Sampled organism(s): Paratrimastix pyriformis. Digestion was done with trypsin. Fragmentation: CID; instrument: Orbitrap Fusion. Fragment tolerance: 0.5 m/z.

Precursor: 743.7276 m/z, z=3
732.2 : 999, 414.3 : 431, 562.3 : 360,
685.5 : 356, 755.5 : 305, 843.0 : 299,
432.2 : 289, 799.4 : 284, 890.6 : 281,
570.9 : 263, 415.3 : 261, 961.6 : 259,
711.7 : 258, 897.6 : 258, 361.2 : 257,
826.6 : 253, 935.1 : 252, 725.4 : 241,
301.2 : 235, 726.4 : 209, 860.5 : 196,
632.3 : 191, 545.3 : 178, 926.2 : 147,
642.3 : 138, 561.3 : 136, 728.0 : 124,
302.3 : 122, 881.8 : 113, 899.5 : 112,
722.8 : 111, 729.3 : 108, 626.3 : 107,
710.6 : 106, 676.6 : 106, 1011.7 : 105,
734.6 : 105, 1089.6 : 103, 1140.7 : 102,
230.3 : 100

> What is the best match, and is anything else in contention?
(+229.16)-LGELIAANEQTNNSLAGER (0.99)

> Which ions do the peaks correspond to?
361.2,y3
414.3,y4-H2O or b6 2+
432.2,y4
545.3,y5
570.9,b9 2+
632.3,y6
642.3,b4
676.6,b11-H2O 2+
685.5,b11 2+
755.5,b5
799.4,b13 2+
826.6,b6
843.0,b14 2+
860.5,y8
890.6,b15-H2O 2+
897.6,b7
899.5,b15 2+
926.2,b16-H2O 2+
935.1,b16 2+ or y18-H2O 2+
1011.7,b8
1089.6,y10
1140.7,b9

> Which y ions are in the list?
y3, y4, y5, y6, y8 and y10.

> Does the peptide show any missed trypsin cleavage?
None were missed.

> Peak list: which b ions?
b4, b5, b6, b7, b8, b9, b11, b13, b14 and b15.

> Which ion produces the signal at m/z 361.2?
The signal at m/z 361.2 is annotated y3: the last 3 residues (GER), charge 1+.